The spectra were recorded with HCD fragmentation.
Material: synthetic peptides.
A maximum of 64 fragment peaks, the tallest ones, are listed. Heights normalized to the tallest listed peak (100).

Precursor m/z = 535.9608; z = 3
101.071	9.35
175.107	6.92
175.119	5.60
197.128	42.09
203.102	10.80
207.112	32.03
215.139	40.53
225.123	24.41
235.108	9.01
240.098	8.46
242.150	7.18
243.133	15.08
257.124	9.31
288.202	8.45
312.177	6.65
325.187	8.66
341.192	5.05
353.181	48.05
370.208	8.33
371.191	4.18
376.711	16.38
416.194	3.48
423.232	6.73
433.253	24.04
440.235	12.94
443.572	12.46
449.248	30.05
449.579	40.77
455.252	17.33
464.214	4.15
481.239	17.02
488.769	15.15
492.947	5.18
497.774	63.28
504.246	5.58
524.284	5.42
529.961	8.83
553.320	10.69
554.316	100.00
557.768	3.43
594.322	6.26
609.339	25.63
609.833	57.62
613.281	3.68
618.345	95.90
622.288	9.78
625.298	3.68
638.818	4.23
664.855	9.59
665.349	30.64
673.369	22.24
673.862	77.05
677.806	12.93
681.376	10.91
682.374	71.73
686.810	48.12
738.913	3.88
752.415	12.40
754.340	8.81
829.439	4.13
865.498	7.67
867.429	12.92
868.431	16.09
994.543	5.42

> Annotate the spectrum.
| m/z | ion |
|---|---|
| 101.07 | imm(Q) |
| 175.12 | y1 |
| 215.14 | a2 |
| 225.12 | b2-18 |
| 242.15 | int. LQ |
| 243.13 | b2 |
| 257.12 | int. QQ |
| 312.18 | y2 |
| 341.19 | y5^2+ |
| 353.18 | b3-18 |
| 370.21 | int. LQQ |
| 371.19 | b3 |
| 376.71 | y6^2+ |
| 433.25 | y7^2+ |
| 440.24 | y3 |
| 455.25 | y11^3+ |
| 481.24 | b4-18 |
| 488.77 | y8-18^2+ |
| 492.95 | y12^3+ |
| 497.77 | y8^2+ |
| 529.96 | prec-18^3+ |
| 553.32 | y4 |
| 554.32 | y9^2+ |
| 594.32 | b5-18 |
| 609.34 | y10-18^2+ |
| 609.83 | y10-17^2+ |
| 618.35 | y10^2+ |
| 673.37 | y11-18^2+ |
| 673.86 | y11-17^2+ |
| 681.38 | y5 |
| 682.37 | y11^2+ |
| 738.91 | y12^2+ |
| 752.42 | y6 |
| 865.50 | y7 |
| 994.54 | y8 |

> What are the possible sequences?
{"ELQQLELAQIQHR": "99%"}